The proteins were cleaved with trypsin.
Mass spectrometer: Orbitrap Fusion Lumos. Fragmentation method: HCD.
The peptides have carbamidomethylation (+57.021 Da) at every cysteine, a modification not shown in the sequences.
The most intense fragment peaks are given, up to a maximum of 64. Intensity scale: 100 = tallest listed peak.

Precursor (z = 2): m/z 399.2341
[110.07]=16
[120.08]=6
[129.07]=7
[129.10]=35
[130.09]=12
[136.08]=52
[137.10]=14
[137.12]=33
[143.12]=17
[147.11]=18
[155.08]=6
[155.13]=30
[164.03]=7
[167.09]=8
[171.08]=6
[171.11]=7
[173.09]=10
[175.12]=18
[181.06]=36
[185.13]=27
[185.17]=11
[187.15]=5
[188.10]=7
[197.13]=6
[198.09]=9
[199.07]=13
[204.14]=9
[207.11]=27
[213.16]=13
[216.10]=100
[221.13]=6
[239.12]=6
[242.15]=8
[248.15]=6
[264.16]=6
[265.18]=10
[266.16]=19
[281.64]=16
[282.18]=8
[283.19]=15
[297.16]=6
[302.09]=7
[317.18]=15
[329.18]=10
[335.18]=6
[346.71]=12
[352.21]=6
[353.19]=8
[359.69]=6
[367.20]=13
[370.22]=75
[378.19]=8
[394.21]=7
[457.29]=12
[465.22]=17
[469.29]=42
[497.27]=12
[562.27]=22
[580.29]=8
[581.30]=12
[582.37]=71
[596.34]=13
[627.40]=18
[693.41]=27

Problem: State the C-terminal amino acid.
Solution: K (lysine).

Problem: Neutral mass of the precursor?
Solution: 796.454 Da, found by subtracting 1.00728 from the m/z and multiplying the difference by 2.

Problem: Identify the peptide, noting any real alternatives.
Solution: SQLVSQK[Label:13C(6)15N(2)]
Match confidence: 99%

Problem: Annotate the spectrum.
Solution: y1-H2O = 137.12, y1 = 155.13, int LV-CO = 185.17, a2 = 188.10, b2-H2O = 198.09, b2-NH3 = 199.07, int LV = 213.16, b2 = 216.10, int QL = 242.15, y2-H2O = 265.18, y2-NH3 = 266.16, y2 = 283.19, b3 = 329.18, y6-H2O++ = 346.71, y3-H2O = 352.21, y3-NH3 = 353.19, y3 = 370.22, y4 = 469.29, b5-H2O = 497.27, y5 = 582.37, y6-NH3 = 693.41